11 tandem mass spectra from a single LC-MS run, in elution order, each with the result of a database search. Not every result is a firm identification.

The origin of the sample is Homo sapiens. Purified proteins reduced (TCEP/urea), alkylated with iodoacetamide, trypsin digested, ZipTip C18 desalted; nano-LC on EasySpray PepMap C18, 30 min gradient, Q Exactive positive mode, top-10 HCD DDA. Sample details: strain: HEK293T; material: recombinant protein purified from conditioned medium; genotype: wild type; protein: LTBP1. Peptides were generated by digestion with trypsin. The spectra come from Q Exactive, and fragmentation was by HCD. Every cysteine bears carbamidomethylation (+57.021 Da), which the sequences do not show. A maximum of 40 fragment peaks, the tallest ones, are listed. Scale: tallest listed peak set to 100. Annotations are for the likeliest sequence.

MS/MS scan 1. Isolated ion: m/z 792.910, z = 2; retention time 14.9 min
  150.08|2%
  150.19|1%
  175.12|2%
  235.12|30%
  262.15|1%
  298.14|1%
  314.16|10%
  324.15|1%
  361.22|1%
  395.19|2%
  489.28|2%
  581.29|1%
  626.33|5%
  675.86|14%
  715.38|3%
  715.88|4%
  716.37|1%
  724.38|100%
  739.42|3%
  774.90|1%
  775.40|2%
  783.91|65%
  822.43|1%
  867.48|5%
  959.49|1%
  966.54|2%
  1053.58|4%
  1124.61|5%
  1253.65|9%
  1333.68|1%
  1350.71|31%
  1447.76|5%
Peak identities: 175.12 y1 | 262.15 y2 | 361.22 y3 | 489.28 y4 | 626.33 y5 | 739.42 y6 | 867.48 y7 | 966.54 y8 | 1053.58 y9 | 1124.61 y10 | 1253.65 y11 | 1350.71 y12 | 675.86 y12^2 | 1447.76 y13 | 724.38 y13^2 | 235.12 b2 | 959.49 b9 | 1333.68 y12-NH3 | 715.38 y13-H2O^2 | 314.16 b3-H2O | 783.91 prec-H2O^2 | 298.14 int(PEA) | 324.15 int(PPE) | 395.19 int(PPEA) | 581.29 int(PPEASV) | 715.88 y13-H2O^2 13C
Top candidate: HPPEASVQIHQVSR
Reliability: high, 99%
Alternatives: none in contention

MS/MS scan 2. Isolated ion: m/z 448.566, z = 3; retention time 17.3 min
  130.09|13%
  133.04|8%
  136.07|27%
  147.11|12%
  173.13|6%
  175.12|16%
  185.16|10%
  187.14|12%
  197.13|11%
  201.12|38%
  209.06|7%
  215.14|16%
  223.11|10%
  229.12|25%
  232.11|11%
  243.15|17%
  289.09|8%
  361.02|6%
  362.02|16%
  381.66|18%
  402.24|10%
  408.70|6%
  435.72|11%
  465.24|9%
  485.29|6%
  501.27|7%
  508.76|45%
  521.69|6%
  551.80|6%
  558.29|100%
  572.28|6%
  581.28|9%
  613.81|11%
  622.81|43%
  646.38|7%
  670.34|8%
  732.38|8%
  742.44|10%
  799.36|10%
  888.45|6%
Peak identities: 175.12 y1 | 485.29 y4 | 243.15 y4^2 | 408.70 y7^2 | 465.24 y8^2 | 508.76 y9^2 | 558.29 y10^2 | 622.81 y11^2 | 229.12 b2 | 799.36 y7-NH3 | 613.81 y11-H2O^2 | 201.12 a2
Top candidate: VEVSLSEDRGPR
Reliability: high, 99%
Alternatives: none in contention

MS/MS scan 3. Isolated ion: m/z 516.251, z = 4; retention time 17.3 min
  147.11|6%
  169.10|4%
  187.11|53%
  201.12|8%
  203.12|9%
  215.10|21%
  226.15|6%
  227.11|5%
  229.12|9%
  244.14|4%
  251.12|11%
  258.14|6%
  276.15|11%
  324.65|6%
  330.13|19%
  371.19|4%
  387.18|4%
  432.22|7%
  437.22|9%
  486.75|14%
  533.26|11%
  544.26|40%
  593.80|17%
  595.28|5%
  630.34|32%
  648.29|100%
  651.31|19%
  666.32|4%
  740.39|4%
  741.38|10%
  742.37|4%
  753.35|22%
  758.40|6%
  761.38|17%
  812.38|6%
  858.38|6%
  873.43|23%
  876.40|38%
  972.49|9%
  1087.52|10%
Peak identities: 147.11 y1 | 276.15 y2 | 630.34 y5 | 758.40 y6 | 873.43 y7 | 437.22 y7^2 | 972.49 y8 | 486.75 y8^2 | 1087.52 y9 | 544.26 y9^2 | 593.80 y10^2 | 651.31 y11^2 | 244.14 b2 | 432.22 b4 | 533.26 b5 | 648.29 b6 | 324.65 b6^2 | 761.38 b7 | 876.40 b8 | 595.28 b11^2 | 258.14 y2-H2O | 387.18 y3-H2O | 740.39 y6-H2O | 741.38 y6-NH3 | 371.19 y6-NH3^2 | 227.11 b2-NH3 | 858.38 b8-H2O | 187.11 int(DV-CO) | 201.12 int(DL-CO) | 215.10 int(DV) | 226.15 int(PK) | 229.12 int(DL) | 330.13 int(DVD)
Top candidate: SRTSTDLDVDVDQPKEEK
Reliability: high, 99%
Alternatives: none in contention

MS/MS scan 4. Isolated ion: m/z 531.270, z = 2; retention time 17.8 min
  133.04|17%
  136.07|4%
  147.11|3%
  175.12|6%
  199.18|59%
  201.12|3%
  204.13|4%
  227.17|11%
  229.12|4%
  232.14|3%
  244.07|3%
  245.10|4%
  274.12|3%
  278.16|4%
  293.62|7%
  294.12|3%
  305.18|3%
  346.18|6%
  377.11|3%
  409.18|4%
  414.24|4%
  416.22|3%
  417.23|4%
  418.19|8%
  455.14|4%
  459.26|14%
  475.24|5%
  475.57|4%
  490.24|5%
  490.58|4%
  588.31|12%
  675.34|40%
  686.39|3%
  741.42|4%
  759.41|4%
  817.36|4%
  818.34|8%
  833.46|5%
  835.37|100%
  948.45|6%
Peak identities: 175.12 y1 | 232.14 y2 | 346.18 y3 | 459.26 y4 | 588.31 y5 | 675.34 y6 | 835.37 y7 | 418.19 y7^2 | 948.45 y8 | 227.17 b2 | 817.36 y7-H2O | 818.34 y7-NH3 | 409.18 y7-H2O^2 | 199.18 a2 | 274.12 int(IC) | 377.11 int(CSE) | 133.04 imm(C(cam))
Top candidate: LICSELNGR
Reliability: high, 99%
Alternatives: none in contention

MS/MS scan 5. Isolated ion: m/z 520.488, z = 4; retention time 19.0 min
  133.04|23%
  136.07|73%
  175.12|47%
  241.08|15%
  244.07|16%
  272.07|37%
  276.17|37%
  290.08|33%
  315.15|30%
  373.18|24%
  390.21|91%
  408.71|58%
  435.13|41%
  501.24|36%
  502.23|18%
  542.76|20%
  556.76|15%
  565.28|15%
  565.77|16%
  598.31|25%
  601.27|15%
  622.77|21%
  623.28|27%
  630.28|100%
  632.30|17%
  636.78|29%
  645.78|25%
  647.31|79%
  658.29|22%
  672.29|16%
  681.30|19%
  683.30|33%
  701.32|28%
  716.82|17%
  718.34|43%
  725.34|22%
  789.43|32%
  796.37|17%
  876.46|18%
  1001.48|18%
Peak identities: 175.12 y1 | 276.17 y2 | 390.21 y3 | 647.31 y5 | 718.34 y6 | 290.08 b2 | 645.78 b10^2 | 681.30 b11^2 | 716.82 b12^2 | 373.18 y3-NH3 | 501.24 y4-H2O | 630.28 y5-NH3 | 315.15 y5-H2O^2 | 701.32 y6-NH3 | 272.07 b2-H2O | 435.13 b3-H2O | 636.78 b10-H2O^2 | 672.29 b11-H2O^2 | 565.28 int(CYLK) | 133.04 imm(C(cam)) | 136.07 imm(Y)
Top candidate: ECYLKHDLCAAAQENTR
Reliability: fairly high, 90%
Alternatives: none in contention

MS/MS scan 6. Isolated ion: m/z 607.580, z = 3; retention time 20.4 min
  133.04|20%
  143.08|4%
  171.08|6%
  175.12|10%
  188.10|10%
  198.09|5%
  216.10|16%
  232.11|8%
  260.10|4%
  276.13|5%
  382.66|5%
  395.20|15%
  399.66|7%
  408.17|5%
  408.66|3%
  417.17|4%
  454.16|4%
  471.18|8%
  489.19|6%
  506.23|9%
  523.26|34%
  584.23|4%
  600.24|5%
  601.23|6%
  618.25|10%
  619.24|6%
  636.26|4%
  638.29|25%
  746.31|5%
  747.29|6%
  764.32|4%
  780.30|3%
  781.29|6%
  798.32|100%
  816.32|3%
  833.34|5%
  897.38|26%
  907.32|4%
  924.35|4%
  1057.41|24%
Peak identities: 175.12 y1 | 395.20 y3 | 523.26 y4 | 638.29 y5 | 798.32 y6 | 399.66 y6^2 | 897.38 y7 | 1057.41 y8 | 216.10 b2 | 489.19 b5 | 636.26 b6 | 764.32 b7 | 924.35 b8 | 506.23 y4-NH3 | 781.29 y6-NH3 | 584.23 y9-H2O^2 | 198.09 b2-H2O | 471.18 b5-H2O | 618.25 b6-H2O | 619.24 b6-NH3 | 746.31 b7-H2O | 747.29 b7-NH3 | 907.32 b8-NH3 | 188.10 a2 | 232.11 int(CV-CO) | 260.10 int(CV) | 276.13 int(FQ) | 133.04 imm(C(cam))
Top candidate: NTEGSFQCVCDQGYR
Reliability: high, 99%
Alternatives: none in contention

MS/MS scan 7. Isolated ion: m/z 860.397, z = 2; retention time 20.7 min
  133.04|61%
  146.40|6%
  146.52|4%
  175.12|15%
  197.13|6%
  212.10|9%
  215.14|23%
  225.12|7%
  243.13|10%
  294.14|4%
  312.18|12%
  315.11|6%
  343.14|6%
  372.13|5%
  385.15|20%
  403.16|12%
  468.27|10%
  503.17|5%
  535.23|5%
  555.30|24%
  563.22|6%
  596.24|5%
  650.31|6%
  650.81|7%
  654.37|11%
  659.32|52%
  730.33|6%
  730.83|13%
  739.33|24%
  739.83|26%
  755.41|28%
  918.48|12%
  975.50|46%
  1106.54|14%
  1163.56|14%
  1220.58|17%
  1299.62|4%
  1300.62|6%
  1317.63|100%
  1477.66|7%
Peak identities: 175.12 y1 | 312.18 y2 | 468.27 y4 | 555.30 y5 | 654.37 y6 | 755.41 y7 | 918.48 y8 | 975.50 y9 | 1106.54 y10 | 1163.56 y11 | 1220.58 y12 | 1317.63 y13 | 659.32 y13^2 | 1477.66 y14 | 739.33 y14^2 | 243.13 b2 | 403.16 b3 | 1299.62 y13-H2O | 650.31 y13-H2O^2 | 730.33 y14-H2O^2 | 730.83 y14-NH3^2 | 225.12 b2-H2O | 385.15 b3-H2O | 596.24 b6-H2O | 215.14 a2 | 212.10 int(PGG) | 315.11 int(CPG) | 343.14 int(PGGM) | 372.13 int(CPGG) | 563.22 int(PGGMGY) | 133.04 imm(C(cam)) | 650.81 y13-H2O^2 13C | 739.83 y14^2 13C | 1300.62 y13-H2O 13C
Top candidate: EICPGGMGYTVSGVHR
Reliability: high, 99%
Alternatives: none in contention

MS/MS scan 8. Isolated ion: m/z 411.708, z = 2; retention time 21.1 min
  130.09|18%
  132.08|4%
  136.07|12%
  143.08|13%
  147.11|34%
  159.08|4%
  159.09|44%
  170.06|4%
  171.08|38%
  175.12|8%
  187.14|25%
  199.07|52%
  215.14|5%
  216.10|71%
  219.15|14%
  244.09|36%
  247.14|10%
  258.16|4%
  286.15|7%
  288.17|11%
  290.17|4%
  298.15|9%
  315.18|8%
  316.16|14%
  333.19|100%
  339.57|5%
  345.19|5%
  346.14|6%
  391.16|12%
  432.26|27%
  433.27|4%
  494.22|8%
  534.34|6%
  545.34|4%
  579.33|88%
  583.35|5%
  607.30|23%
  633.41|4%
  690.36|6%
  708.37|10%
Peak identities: 175.12 y1 | 579.33 y4 | 290.17 y4^2 | 244.09 b3 | 159.08 a2 | 216.10 a3 | 136.07 imm(Y)
Top candidate: EGGQLYR
Reliability: very low, 35%
Alternatives: none in contention

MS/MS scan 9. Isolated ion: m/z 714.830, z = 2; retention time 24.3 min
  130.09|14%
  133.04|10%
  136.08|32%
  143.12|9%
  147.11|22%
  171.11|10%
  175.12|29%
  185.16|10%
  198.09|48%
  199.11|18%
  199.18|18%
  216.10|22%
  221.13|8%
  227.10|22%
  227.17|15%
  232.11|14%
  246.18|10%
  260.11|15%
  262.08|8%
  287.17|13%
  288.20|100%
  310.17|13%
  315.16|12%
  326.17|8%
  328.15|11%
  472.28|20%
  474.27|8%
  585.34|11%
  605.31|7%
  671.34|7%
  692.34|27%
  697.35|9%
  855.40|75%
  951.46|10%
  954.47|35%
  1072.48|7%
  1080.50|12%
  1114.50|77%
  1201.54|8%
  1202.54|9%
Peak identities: 175.12 y1 | 288.20 y2 | 474.27 y4 | 605.31 y5 | 692.34 y6 | 855.40 y7 | 954.47 y8 | 1114.50 y9 | 216.10 b3 | 315.16 b4 | 198.09 b3-H2O | 287.17 a4 | 143.12 int(AV-CO) | 171.11 int(AV) | 232.11 int(VC-CO) | 260.11 int(VC) | 133.04 imm(C(cam)) | 136.08 imm(Y)
Top candidate: GSAVCVYSMADIR
Reliability: high, 99%
Alternatives: none in contention

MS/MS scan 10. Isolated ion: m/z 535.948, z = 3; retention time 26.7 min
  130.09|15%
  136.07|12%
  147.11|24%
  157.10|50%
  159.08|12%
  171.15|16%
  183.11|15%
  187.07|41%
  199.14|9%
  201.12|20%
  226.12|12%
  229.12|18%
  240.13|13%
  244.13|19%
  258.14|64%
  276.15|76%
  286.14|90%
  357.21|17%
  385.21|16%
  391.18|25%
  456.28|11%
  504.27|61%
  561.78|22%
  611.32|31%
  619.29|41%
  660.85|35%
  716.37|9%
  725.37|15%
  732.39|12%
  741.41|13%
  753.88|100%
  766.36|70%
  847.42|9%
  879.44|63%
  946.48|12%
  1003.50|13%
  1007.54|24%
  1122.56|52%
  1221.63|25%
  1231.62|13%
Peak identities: 147.11 y1 | 276.15 y2 | 391.18 y3 | 504.27 y4 | 619.29 y5 | 766.36 y6 | 879.44 y7 | 1007.54 y8 | 1122.56 y9 | 561.78 y9^2 | 1221.63 y10 | 611.32 y10^2 | 660.85 y11^2 | 725.37 y12^2 | 753.88 y13^2 | 157.10 b2 | 286.14 b3 | 385.21 b4 | 130.09 y1-NH3 | 716.37 y12-H2O^2 | 258.14 a3 | 357.21 a4 | 159.08 int(GE-CO) | 171.15 int(VV-CO) | 187.07 int(GE) | 199.14 int(VV) | 201.12 int(EV-CO) | 229.12 int(EV) | 244.13 int(DK) | 456.28 int(VDKL)
Top candidate: VGEVVDKLFDLDEK
Reliability: high, 99%
Alternatives: none in contention

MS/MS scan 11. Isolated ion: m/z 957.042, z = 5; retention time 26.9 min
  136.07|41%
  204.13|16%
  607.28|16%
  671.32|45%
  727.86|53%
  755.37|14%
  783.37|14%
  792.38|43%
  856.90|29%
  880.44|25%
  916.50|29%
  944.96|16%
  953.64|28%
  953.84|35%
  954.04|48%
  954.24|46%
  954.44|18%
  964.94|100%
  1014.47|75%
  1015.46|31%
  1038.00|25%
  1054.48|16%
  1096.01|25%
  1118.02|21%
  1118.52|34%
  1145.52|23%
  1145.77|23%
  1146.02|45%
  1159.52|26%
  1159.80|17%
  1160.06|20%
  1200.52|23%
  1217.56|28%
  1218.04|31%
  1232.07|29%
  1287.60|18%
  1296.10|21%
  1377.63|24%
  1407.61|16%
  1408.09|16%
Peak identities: 204.13 y2 | 916.50 y8 | 755.37 y13^2 | 880.44 y15^2 | 944.96 y16^2 | 1038.00 y17^2 | 1118.02 y18^2 | 783.37 y19^3 | 1232.07 y20^2 | 1296.10 y21^2 | 1377.63 y22^2 | 607.28 b10^2 | 671.32 b11^2 | 727.86 b12^2 | 792.38 b13^2 | 856.90 b14^2 | 964.94 b16^2 | 1014.47 b17^2 | 1096.01 b18^2 | 1217.56 b20^2 | 953.64 prec-NH3^5 | 136.07 imm(Y) | 953.84 prec-NH3^5 13C | 954.04 prec-NH3^5 13C2 | 954.24 prec-NH3^5 13C3 | 1118.52 y18^2 13C
Top candidate: RCIRPAESNEQIEETDVYQDLCWEHLSDEYVCSRPLVGK
Reliability: fairly high, 90%
Alternatives: none in contention